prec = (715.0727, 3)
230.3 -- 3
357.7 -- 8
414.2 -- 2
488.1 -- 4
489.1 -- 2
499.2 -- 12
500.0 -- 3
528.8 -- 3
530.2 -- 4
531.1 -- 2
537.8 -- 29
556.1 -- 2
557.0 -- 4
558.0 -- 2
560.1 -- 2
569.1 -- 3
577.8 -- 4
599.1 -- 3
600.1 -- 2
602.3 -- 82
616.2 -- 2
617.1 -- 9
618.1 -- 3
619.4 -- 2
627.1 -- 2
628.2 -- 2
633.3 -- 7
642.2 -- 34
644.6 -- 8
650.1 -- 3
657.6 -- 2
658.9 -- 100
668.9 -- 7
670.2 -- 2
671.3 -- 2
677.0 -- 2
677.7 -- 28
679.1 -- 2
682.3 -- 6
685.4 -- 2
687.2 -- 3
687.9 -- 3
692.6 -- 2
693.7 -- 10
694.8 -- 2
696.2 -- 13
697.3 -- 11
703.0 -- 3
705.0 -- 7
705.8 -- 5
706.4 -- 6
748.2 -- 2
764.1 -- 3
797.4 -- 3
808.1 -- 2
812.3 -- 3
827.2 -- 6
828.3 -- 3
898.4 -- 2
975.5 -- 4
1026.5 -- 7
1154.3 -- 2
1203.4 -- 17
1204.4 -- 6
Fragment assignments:
- 530.2: y3
- 617.1: y4
- 357.7: y5++
- 827.2: y6
- 499.2: b3
- 812.3: b6
- 975.5: b7
- 537.8: b8++
- 1203.4: b9
- 602.3: b9++
- 658.9: b10++
- 696.2: y5-H2O
- 500.0: b3 isotope
- 618.1: y4 isotope
- 828.3: y6 isotope
- 1204.4: b9 isotope
Best match: [TMT6plex]-GLVPTDYVEILPSD[Dehydrated]GK[TMT6plex]
Reliability: 0.30
Could also be: [TMT6plex]-GLVPTDYVEILPS[Dehydrated]DGK[TMT6plex] (prob. 0.10)
The fragments leave the site open.
Precursor neutral mass: 2142.196 Da

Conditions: The sample originates from Homo sapiens. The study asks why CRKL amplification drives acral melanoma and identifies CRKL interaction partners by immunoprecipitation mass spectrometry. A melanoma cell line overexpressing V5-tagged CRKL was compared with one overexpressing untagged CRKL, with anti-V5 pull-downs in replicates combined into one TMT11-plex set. The sample: strain: WM3918; material: melanoma cells; genotype: CRKL overexpression; extract: anti-V5 immunoprecipitation; multiplexed groups: V5-tagged CRKL bait (6 replicates) and untagged CRKL control (5 replicates). The protease used was trypsin. Fragmentation by CID; spectra measured on Orbitrap Fusion Lumos. Expect fragment mass errors of up to 0.5 m/z.